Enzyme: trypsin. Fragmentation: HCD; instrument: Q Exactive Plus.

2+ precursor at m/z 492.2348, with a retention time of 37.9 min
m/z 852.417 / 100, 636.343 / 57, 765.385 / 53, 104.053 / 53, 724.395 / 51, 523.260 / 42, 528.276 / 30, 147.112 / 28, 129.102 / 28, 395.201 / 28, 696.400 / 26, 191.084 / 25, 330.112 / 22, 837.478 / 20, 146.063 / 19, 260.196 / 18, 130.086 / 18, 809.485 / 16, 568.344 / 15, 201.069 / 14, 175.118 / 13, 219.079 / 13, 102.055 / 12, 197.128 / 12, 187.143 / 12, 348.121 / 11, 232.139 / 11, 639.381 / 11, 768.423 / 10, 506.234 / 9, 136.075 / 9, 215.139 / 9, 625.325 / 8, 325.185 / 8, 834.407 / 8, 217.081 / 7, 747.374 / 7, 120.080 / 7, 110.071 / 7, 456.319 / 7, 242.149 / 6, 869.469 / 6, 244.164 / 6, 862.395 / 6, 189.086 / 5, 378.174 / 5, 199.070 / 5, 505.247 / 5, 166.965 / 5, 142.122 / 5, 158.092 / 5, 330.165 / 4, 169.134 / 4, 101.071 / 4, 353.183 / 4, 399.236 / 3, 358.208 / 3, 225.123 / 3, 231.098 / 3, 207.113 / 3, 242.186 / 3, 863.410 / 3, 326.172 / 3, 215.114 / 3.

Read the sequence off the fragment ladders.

The precursor appears at m/z 492.2348 with charge 2+; its neutral mass is 982.455 Da.

y fragments, read from the C-terminus, starting with one water and one proton (19.018):
y1 175.118: +156.100 = R
y2 232.139: +57.021 = G
y3 395.201: +163.062 = Y
y4 523.260: +128.059 = Q
y5 636.343: +113.083 = L/I
y6 765.385: +129.042 = E
y7 852.417: +87.032 = S
MH+ minus the last y ion: 131.05 = M

b series read N-terminus first; origin at a proton (1.007):
b2 219.079: +218.072 = maybe A + M(+15.99), or M + S; order not shown
b3 348.121: +129.042 = E

So the match is MSELQYGR, and its mass works out to 982.454 Da. Note that the steps do not separate L from I.

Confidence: 99%
What each peak is: 101.07: Imm-Q | 102.06: Imm-E | 104.05: Imm-M | 136.08: Imm-Y | 158.09: y1-17 | 175.12: y1 | 189.09: internal SE-28 | 191.08: a2 | 199.07: internal SE-18 | 201.07: b2-18 | 215.11: y2-17 | 217.08: internal SE | 219.08: b2 | 232.14: y2 | 242.15: internal LQ | 330.11: b3-18 | 330.17: internal SEL | 348.12: b3 | 378.17: y3-17 | 395.20: y3 | 505.25: y4-18 | 506.23: y4-17 | 523.26: y4 | 636.34: y5 | 747.37: y6-18 | 765.39: y6 | 834.41: y7-18 | 852.42: y7